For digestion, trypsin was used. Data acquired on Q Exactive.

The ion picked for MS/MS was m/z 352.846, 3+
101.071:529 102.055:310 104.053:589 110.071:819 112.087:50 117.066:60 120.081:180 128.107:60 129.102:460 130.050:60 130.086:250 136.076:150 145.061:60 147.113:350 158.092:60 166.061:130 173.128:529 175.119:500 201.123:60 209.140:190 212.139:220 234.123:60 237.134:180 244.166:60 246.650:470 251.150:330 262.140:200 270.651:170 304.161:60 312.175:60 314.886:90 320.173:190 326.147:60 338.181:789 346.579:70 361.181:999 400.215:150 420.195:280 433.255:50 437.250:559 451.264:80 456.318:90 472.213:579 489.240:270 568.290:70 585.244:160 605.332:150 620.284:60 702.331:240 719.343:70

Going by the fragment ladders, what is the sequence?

The precursor at m/z 352.846 with charge 3+ has a neutral mass of 1055.516 Da.

The y-ion series, read from the C-terminus, with a start of 19.018 (water plus a proton):
y1 175.119: +156.101 = R
y2 304.161: +129.042 = E
y3 361.181: +57.020 = G
y4 489.240: +128.059 = Q
y5 620.284: +131.044 = M
y6 719.343: +99.059 = V
From the final y ion to the whole peptide (MH+): 337.18 = residues not identified by this step

Take a proton (1.007) as the start and read the b series from the N-terminus:
b2 201.123: +200.116 = possibly L/I + S, or T + V (order not shown)
b3 338.181: +137.058 = H
b4 437.250: +99.069 = V
b5 568.290: +131.040 = M

Partial sequence: <200.116>HVMQGER.

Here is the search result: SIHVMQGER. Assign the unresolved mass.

- SI: calculated 200.116, observed 200.116
The peptide's calculated mass is 1055.518 Da.

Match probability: 0.99
Fragment assignments: [(101.071, "Imm-Q"), (102.055, "Imm-E"), (104.053, "Imm-M"), (110.071, "Imm-H"), (112.087, "Imm-R-NH3"), (158.092, "y1-NH3"), (173.128, "a2"), (175.119, "y1"), (201.123, "b2"), (209.140, "internal HV-CO"), (237.134, "internal HV"), (251.150, "internal IH"), (304.161, "y2"), (320.173, "b3-H2O"), (338.181, "b3"), (361.181, "y3"), (420.195, "y7-NH3^2"), (437.250, "b4"), (472.213, "y4-NH3"), (489.240, "y4"), (568.290, "b5"), (620.284, "y5"), (719.343, "y6")]